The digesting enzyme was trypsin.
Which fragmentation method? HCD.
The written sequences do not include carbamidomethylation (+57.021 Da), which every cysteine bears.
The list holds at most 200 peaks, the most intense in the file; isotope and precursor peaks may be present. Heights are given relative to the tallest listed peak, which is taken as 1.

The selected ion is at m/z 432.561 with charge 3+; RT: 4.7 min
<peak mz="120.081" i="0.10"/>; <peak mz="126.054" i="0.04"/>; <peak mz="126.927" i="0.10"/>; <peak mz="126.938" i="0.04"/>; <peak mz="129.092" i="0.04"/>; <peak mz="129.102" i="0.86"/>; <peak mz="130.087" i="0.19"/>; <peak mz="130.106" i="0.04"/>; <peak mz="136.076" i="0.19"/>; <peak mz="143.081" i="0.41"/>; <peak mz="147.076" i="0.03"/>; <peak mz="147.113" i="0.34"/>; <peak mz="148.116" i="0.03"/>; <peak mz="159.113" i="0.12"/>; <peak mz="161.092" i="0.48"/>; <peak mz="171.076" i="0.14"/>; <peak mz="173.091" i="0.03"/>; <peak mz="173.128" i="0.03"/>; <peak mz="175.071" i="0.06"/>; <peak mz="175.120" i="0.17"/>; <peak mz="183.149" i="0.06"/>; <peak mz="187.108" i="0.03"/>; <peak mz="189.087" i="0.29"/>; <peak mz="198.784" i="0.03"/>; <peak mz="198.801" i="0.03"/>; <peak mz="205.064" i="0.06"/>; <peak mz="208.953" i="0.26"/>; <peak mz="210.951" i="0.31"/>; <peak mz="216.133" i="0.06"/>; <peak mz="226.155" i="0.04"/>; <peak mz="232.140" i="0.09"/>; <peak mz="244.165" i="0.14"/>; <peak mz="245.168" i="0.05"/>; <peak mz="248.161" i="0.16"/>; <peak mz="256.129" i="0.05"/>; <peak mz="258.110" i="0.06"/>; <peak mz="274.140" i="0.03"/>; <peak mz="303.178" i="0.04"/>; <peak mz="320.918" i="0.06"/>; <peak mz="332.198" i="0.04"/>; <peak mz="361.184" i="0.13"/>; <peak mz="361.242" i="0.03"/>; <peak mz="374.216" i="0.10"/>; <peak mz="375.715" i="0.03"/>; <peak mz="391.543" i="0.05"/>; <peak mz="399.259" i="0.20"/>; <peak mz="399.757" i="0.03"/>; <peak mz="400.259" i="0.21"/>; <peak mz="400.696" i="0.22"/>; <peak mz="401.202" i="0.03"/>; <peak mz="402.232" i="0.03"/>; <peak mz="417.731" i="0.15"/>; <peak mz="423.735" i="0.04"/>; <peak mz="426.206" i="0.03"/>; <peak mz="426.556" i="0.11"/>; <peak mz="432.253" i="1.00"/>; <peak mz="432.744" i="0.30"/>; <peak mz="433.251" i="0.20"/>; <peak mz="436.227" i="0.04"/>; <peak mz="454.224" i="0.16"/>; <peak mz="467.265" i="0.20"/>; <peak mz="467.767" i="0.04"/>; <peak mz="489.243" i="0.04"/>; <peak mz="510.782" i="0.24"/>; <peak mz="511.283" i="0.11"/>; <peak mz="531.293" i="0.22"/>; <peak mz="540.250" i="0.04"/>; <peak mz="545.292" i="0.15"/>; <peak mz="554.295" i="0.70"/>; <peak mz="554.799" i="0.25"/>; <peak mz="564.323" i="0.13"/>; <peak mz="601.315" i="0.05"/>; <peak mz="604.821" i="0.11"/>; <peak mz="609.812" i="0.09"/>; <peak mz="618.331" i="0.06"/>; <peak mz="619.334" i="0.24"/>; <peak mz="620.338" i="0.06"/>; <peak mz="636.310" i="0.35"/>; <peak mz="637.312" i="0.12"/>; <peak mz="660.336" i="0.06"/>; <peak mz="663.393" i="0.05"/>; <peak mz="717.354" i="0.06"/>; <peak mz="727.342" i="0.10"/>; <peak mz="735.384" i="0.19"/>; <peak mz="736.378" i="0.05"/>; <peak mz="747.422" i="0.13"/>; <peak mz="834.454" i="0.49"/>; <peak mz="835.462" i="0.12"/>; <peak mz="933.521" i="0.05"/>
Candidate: STSSVSKEELTK (secure, 99%)
Elemental formula: C53H94N14O23 | Explained intensity: 49% | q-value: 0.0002 | Precursor neutral mass: 1294.661 Da | Residues the ladder does not order: none
Peak identities: y1-H2O (129.10); y1-NH3 (130.09); y1-H2O 13C (130.11); internal SS-CO (147.08); y1 (147.11); y1 13C (148.12); internal SV-CO (159.11); a2 (161.09); b2-H2O (171.08); internal SS (175.07); internal SV (187.11); b2 (189.09); internal SK (216.13); y2 (248.16); internal SSV-H2O (256.13); b3-H2O (258.11); internal SSV (274.14); y3 (361.24); y6++ (374.22); internal SVSK (402.23); y7++ (417.73); parent-H2O+++ (426.56); y8++ (467.27); y8++ 13C (467.77); y9++ (510.78); y9++ 13C (511.28); y10-H2O++ (545.29); y10++ (554.30); y10++ 13C (554.80); y5-H2O (601.32); y11++ (604.82); y5 (619.33); y5 13C (620.34); y6 (747.42); y7 (834.45); y7 13C (835.46); y8 (933.52)